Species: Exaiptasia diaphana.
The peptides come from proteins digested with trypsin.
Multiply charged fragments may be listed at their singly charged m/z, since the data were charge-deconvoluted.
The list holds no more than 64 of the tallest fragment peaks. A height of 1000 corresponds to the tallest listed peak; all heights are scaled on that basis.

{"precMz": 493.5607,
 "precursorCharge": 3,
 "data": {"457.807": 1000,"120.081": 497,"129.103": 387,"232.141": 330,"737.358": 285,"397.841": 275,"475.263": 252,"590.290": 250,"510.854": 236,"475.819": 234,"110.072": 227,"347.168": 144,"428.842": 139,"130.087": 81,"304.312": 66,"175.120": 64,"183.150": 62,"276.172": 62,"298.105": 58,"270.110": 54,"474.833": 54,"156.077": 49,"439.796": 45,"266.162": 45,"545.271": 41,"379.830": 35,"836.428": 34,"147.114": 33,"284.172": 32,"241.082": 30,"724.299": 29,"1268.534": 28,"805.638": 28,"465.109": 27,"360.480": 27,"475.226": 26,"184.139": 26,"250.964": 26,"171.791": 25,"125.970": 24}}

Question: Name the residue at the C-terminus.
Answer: R, arginine.

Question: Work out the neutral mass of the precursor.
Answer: By the relation M = (m/z − 1.00728) × 3, M is 1477.660 Da.

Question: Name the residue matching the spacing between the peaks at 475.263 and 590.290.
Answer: The peaks are 115.027 apart, matching aspartate (D) with residue mass 115.027.

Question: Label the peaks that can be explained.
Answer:
120.08 Imm-F
232.14 y2
737.36 y6
475.26 y4
590.29 y5
347.17 y3
175.12 y1
276.17 b2
545.27 b5-98
836.43 y7

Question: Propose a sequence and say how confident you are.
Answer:
  KFS[Phospho]EAVFDKDGR, confident

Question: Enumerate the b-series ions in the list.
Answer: b2.